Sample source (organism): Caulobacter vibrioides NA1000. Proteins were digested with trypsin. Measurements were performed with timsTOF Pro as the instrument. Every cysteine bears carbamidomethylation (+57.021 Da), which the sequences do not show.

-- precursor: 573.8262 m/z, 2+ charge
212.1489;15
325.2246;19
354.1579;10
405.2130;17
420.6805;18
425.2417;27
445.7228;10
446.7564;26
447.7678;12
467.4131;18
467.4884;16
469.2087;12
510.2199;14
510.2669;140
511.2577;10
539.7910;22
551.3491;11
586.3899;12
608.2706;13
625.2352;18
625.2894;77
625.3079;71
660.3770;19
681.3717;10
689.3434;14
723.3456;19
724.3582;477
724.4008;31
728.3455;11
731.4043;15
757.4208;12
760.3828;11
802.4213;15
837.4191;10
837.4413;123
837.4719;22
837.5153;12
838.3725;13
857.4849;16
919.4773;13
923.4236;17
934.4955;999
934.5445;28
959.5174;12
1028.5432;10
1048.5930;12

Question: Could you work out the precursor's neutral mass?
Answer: Result 1145.638 Da; calc: (m/z − 1.00728) × 2.

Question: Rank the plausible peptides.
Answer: VIPLVDYTAR
Conf.: high

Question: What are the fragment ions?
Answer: 510.2669 y4, 608.2706 y5-NH3, 625.2894 y5, 689.3434 PLVDYT internal, 724.3582 y6, 837.4413 y7, 934.4955 y8

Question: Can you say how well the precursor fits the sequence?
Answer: Calculation gives m/z 573.8295, hence an error of -5.8 ppm.

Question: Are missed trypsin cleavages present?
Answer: Zero.